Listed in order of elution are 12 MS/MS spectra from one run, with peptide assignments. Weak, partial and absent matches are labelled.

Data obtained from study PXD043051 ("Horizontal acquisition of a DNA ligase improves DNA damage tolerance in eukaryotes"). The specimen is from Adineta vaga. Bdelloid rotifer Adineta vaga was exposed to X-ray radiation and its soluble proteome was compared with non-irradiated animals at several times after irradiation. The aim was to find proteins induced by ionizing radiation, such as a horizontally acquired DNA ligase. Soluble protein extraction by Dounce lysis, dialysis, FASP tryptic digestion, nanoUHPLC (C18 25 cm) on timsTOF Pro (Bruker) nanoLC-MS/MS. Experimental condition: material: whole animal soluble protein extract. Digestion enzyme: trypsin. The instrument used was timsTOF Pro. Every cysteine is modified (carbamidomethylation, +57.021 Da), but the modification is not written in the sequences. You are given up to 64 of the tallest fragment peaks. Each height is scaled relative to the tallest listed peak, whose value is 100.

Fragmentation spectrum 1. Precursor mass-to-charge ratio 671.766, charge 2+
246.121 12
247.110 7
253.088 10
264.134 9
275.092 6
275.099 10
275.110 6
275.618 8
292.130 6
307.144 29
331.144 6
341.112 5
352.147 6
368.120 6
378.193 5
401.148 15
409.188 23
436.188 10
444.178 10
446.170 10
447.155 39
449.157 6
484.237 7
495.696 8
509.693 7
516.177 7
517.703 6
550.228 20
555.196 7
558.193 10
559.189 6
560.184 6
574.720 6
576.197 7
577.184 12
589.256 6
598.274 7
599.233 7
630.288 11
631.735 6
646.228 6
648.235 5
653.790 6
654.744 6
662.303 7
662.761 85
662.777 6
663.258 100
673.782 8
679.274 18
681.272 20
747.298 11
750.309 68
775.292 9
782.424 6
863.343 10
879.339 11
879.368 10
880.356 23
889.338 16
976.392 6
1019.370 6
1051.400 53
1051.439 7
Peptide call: QYGEDAENECK
Conf.: almost certain
Peak identities: {"264.134": "a2", "275.099": "b2-17", "292.130": "b2", "307.144": "y2", "331.144": "b3-18", "436.188": "y3", "550.228": "y4", "576.197": "b5-17", "662.761": "precursor-18(2+)", "663.258": "precursor-17(2+)", "679.274": "y5", "750.309": "y6", "775.292": "b7-18", "889.338": "b8-18", "1051.400": "y9"}

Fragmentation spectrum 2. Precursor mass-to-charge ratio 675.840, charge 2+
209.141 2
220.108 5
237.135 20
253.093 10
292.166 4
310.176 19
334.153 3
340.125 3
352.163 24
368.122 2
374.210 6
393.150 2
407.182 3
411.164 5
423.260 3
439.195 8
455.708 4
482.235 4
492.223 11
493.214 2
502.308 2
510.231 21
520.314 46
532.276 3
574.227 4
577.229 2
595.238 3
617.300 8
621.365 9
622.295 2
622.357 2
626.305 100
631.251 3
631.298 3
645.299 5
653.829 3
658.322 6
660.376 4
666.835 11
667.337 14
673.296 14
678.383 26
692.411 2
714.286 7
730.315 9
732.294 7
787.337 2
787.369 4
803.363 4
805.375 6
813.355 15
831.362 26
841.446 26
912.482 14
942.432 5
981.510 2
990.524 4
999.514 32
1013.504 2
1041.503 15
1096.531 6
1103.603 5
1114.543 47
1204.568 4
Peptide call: VHDSAYGTPLYK
Conf.: almost certain
Peak identities: {"209.141": "a2", "237.135": "b2", "253.093": "internal HD", "292.166": "y2-18", "310.176": "y2", "334.153": "b3-18", "340.125": "internal HDS", "352.163": "b3", "374.210": "internal PLY", "407.182": "b8-18(2+)", "411.164": "internal HDSA", "423.260": "y3", "439.195": "b4", "455.708": "b9-18(2+)", "482.235": "a5", "492.223": "b5-18", "510.231": "b5", "520.314": "y4", "617.300": "y11-18(2+)", "621.365": "y5", "626.305": "y11(2+)", "645.299": "a6", "660.376": "y6-18", "666.835": "precursor-18(2+)", "667.337": "precursor-18(2+) M+1", "673.296": "b6", "678.383": "y6", "730.315": "b7", "813.355": "b8-18", "831.362": "b8", "841.446": "y7", "912.482": "y8", "981.510": "y9-18", "999.514": "y9", "1013.504": "a10", "1041.503": "b10", "1096.531": "y10-18", "1114.543": "y10", "1204.568": "b11"}

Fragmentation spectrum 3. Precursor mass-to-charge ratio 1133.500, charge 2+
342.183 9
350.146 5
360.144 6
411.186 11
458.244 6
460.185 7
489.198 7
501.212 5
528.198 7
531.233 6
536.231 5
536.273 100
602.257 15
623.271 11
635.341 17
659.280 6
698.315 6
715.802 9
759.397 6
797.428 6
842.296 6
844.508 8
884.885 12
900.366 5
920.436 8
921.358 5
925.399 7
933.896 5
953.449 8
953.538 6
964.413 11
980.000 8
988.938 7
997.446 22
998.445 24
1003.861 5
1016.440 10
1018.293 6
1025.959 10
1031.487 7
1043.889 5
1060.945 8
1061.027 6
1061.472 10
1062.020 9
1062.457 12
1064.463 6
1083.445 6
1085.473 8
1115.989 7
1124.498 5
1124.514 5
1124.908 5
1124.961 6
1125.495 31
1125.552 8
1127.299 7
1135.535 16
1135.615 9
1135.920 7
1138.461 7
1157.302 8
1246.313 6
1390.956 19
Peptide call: SGGAPMTGPCNEATYHVPYEK
Conf.: highly likely
Peak identities: {"501.212": "b6", "536.273": "y4", "602.257": "b7", "635.341": "y5", "659.280": "b8", "988.938": "y17-17(2+)", "997.446": "y17(2+)", "1061.472": "y19(2+)", "1124.498": "precursor-18(2+)"}

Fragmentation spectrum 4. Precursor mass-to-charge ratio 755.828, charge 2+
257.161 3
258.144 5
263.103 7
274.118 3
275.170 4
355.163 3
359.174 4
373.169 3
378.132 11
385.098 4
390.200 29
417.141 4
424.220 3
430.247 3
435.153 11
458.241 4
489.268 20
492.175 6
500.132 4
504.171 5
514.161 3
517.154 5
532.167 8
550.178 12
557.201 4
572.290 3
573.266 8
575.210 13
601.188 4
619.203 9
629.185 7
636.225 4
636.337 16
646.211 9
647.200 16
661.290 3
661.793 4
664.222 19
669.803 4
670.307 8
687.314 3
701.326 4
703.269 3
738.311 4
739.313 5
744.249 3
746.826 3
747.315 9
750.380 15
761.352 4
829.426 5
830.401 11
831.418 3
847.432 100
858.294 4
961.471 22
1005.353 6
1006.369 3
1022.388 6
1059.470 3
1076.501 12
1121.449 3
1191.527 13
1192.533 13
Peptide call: GDFDDNPNFVDQK
Conf.: almost certain
Peak identities: {"257.161": "y2-18", "258.144": "y2-17", "263.103": "internal DF", "275.170": "y2", "359.174": "internal PNF", "373.169": "y3-17", "378.132": "internal DFD", "390.200": "y3", "417.141": "b4-18", "424.220": "y7(2+)", "435.153": "b4", "458.241": "internal PNFV", "489.268": "y4", "492.175": "internal FDDN", "532.167": "b5-18", "550.178": "b5", "573.266": "internal PNFVD", "636.225": "a6", "636.337": "y5", "646.211": "b6-18", "647.200": "b6-17", "661.290": "y11-17(2+)", "661.793": "y11-17(2+) M+1", "664.222": "b6", "669.803": "y11(2+)", "701.326": "internal PNFVDQ", "744.249": "b7-17", "746.826": "precursor-18(2+)", "747.315": "precursor-17(2+)", "750.380": "y6", "829.426": "y7-18", "830.401": "y7-17", "847.432": "y7", "858.294": "b8-17", "961.471": "y8", "1005.353": "b9-17", "1022.388": "b9", "1059.470": "y9-17", "1076.501": "y9", "1121.449": "b10", "1191.527": "y10", "1192.533": "y10 M+1"}

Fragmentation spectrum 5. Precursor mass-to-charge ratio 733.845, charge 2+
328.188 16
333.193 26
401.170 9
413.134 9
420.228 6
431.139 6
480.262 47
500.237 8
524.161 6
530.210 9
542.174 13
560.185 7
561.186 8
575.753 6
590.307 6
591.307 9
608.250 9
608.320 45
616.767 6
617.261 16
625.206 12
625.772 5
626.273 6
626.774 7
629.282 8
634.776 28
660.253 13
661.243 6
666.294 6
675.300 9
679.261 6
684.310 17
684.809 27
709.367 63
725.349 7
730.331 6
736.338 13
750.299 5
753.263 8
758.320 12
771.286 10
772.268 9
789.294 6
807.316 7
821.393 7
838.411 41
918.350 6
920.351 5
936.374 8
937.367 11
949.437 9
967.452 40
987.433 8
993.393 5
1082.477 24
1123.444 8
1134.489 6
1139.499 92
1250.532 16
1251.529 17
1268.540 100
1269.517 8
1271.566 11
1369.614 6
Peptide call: VVEGDEETQFWK
Conf.: almost certain
Peak identities: {"328.188": "b3", "333.193": "y2", "401.170": "internal VEGD", "431.139": "internal EGDE", "480.262": "y3", "500.237": "b5", "590.307": "y4-18", "608.320": "y4", "625.772": "y10-18(2+)", "626.273": "y10-18(2+) M+1", "626.774": "y10-18(2+) M+2", "629.282": "b6", "634.776": "y10(2+)", "675.300": "y11-18(2+)", "684.310": "y11(2+)", "684.809": "y11(2+) M+1", "709.367": "y5", "730.331": "a7", "758.320": "b7", "821.393": "y6-17", "838.411": "y6", "949.437": "y7-18", "967.452": "y7", "987.433": "b9", "1082.477": "y8", "1134.489": "b10", "1139.499": "y9", "1250.532": "y10-18", "1251.529": "y10-17", "1268.540": "y10"}

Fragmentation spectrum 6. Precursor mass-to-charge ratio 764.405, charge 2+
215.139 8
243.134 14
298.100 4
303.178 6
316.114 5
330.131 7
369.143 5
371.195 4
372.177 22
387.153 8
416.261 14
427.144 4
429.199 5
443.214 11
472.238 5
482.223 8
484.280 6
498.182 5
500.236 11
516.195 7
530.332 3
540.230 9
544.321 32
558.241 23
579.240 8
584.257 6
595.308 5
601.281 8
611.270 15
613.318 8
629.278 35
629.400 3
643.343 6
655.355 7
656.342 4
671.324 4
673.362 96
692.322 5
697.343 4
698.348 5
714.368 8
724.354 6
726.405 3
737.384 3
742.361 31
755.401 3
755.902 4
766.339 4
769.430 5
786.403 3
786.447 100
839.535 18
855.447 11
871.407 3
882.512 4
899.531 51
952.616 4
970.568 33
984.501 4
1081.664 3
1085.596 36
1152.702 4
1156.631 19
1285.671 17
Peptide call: LEEADALIEQLQR
Conf.: almost certain
Peak identities: {"215.139": "a2", "243.134": "b2", "303.178": "y2", "316.114": "internal EAD", "330.131": "internal EEA", "371.195": "internal IEQ", "372.177": "b3", "387.153": "internal EADA", "416.261": "y3", "443.214": "b4", "484.280": "internal LIEQ", "540.230": "b5-18", "544.321": "y4", "558.241": "b5", "601.281": "a6", "611.270": "b6-18", "629.278": "b6", "643.343": "y11(2+)", "655.355": "y5-18", "656.342": "y5-17", "673.362": "y5", "714.368": "a7", "724.354": "b7-18", "742.361": "b7", "755.401": "precursor-18(2+)", "755.902": "precursor-18(2+) M+1", "786.447": "y6", "855.447": "b8", "882.512": "y7-17", "899.531": "y7", "970.568": "y8", "1085.596": "y9", "1156.631": "y10", "1285.671": "y11"}

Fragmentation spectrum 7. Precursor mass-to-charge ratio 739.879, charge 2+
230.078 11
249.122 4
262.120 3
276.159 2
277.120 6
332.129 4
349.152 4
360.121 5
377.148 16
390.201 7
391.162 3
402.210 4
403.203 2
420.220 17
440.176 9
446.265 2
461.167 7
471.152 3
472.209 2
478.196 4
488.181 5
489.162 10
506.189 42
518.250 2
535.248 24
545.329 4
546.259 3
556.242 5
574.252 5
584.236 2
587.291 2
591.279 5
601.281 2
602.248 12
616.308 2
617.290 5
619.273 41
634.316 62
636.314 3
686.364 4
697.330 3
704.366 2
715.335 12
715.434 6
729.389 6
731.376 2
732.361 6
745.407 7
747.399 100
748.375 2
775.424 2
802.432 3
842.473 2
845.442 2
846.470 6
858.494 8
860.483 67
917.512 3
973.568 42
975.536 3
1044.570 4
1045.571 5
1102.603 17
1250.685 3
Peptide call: DNFELIIVDTSGR
Conf.: almost certain
Peak identities: {"230.078": "b2", "249.122": "internal FE-28", "262.120": "internal NF", "277.120": "internal FE", "349.152": "a3", "360.121": "b3-17", "377.148": "b3", "390.201": "internal FEL", "391.162": "internal NFE", "402.210": "y4-18", "420.220": "y4", "478.196": "a4", "488.181": "b4-18", "489.162": "b4-17", "506.189": "b4", "535.248": "y5", "591.279": "a5", "602.248": "b5-17", "616.308": "y6-18", "617.290": "y6-17", "619.273": "b5", "634.316": "y6", "704.366": "a6", "715.335": "b6-17", "729.389": "y7-18", "732.361": "b6", "747.399": "y7", "842.473": "y8-18", "845.442": "b7", "860.483": "y8", "973.568": "y9", "1102.603": "y10"}
Probable second peptide in the scan: LSSFAGAMAVGDLIK [z=2] - y5 545.329, y7 715.434, y9 917.512, y11 1045.571

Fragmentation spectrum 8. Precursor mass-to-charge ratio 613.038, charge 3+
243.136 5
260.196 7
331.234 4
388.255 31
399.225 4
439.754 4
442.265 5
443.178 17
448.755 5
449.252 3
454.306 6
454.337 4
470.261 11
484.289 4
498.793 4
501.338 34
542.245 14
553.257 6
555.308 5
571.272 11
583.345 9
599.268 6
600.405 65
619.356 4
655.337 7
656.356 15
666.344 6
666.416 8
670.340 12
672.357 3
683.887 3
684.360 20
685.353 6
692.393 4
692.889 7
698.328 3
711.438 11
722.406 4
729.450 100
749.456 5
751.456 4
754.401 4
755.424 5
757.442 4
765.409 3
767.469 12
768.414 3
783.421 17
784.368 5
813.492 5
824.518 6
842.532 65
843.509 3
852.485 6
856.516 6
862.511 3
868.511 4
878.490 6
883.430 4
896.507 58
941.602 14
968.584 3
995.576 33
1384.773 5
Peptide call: LVIKPDTEVIEVLGALK
Conf.: about even
Lower-ranked matches: IVIKPDTEVIEVLGALK [about even]
Peak identities (best match): {"260.196": "y2", "331.234": "y3", "388.255": "y4", "399.225": "internal EVLG", "439.754": "b8-18(2+)", "443.178": "internal PDTE", "448.755": "b8(2+)", "454.337": "b4", "501.338": "y5", "542.245": "internal PDTEV", "600.405": "y6", "619.356": "b11(2+)", "666.416": "b6", "692.393": "y13(2+)", "692.889": "y13(2+) M+1", "711.438": "y7-18", "729.450": "y7", "749.456": "b7-18", "767.469": "b7", "824.518": "y8-18", "842.532": "y8", "862.511": "y16(2+)", "868.511": "a8", "878.490": "b8-18", "896.507": "b8", "941.602": "y9", "995.576": "b9"}

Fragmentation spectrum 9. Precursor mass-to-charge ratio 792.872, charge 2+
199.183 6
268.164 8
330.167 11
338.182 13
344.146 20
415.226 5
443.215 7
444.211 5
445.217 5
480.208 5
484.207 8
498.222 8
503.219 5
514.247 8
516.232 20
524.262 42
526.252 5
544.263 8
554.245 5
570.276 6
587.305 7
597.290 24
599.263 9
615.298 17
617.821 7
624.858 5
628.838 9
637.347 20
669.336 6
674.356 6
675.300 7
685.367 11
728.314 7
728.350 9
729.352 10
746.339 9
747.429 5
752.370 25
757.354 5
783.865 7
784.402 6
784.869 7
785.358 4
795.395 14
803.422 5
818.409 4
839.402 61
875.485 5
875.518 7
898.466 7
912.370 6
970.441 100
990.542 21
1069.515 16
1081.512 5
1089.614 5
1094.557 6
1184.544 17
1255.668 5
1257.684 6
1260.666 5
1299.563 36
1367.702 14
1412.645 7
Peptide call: ASLDEVMSDIWYR
Conf.: almost certain
Peak identities: {"338.182": "y2", "344.146": "internal DEV", "498.222": "b5-18", "516.232": "b5", "524.262": "y3", "526.252": "y8-18(2+)", "587.305": "a6", "597.290": "b6-18", "615.298": "b6", "637.347": "y4", "746.339": "b7", "752.370": "y5", "757.354": "y12(2+)", "783.865": "precursor-18(2+)", "839.402": "y6", "970.441": "y7", "1069.515": "y8"}

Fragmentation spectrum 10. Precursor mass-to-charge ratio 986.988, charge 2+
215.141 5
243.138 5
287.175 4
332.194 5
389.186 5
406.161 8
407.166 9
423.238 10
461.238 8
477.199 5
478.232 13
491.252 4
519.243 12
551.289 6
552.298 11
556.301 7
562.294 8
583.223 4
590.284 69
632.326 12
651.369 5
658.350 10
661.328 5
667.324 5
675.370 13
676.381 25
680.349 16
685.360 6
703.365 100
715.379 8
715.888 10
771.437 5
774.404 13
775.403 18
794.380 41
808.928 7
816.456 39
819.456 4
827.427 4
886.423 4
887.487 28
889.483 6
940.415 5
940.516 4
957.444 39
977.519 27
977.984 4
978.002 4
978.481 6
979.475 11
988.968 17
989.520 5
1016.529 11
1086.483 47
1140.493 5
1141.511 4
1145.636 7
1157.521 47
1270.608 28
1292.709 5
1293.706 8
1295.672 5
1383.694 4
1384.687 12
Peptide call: AIFEEILAEYNEQFTR
Conf.: almost certain
Peak identities: {"332.194": "b3", "406.161": "internal FEE", "423.238": "y3", "461.238": "b4", "519.243": "internal IFEE", "551.289": "y4", "590.284": "b5", "675.370": "a6", "685.360": "b6-18", "703.365": "b6", "794.380": "y6", "816.456": "b7", "886.423": "y14-17(2+)", "887.487": "b8", "940.415": "y7-17", "957.444": "y7", "977.984": "precursor-18(2+)", "978.481": "precursor-17(2+)", "1016.529": "b9", "1086.483": "y8", "1140.493": "y9-17", "1157.521": "y9", "1270.608": "y10", "1383.694": "y11"}

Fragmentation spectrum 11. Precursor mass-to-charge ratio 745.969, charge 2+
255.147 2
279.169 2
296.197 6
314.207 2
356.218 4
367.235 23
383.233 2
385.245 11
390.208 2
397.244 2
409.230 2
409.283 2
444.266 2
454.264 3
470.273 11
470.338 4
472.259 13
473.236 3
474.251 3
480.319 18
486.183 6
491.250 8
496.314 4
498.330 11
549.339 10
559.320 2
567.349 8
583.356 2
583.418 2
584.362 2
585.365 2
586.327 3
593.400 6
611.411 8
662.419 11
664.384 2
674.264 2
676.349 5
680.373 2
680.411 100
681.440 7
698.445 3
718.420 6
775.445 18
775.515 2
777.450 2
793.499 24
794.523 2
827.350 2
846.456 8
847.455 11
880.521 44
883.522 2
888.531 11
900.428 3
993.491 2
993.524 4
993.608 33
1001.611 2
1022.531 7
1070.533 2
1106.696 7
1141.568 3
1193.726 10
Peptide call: ALLSILSIPLPTPR
Conf.: almost certain
Peak identities: {"255.147": "y2-17", "296.197": "internal LLS-18", "314.207": "internal LLS", "367.235": "b4-18", "385.245": "b4", "470.273": "y4", "470.338": "a5", "480.319": "b5-18", "498.330": "b5", "583.356": "y5", "583.418": "a6", "593.400": "b6-18", "611.411": "b6", "680.411": "y6", "698.445": "b7", "793.499": "y7", "880.521": "y8", "993.608": "y9", "1106.696": "y10", "1193.726": "y11"}
Probable second peptide in the scan: IITSPTDGDIGAVFGLGFPPMK [z=3] - y4 472.259, y6 676.349, y8 846.456, b9 900.428, y9 993.524, b11 1070.533, b12 1141.568

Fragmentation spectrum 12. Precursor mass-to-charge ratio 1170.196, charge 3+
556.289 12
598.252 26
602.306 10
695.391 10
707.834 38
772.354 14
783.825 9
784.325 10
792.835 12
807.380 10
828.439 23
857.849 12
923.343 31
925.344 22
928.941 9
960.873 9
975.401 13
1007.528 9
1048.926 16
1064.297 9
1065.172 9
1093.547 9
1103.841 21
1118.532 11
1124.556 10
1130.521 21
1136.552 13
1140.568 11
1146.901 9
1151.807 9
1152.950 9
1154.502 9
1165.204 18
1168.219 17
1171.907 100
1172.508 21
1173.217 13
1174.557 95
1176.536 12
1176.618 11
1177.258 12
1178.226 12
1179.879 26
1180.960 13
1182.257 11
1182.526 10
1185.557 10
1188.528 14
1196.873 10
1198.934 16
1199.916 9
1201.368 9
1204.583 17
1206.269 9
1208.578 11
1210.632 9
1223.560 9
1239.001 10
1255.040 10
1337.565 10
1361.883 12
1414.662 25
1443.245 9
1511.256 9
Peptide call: YPGCACDVPSNLYSFSFEPNPNWSYFFSR
Conf.: about even
Peak identities: {"556.289": "y4", "707.834": "y11(2+)", "772.354": "y12(2+)", "923.343": "b8", "1185.557": "y9-18", "1414.662": "y11"}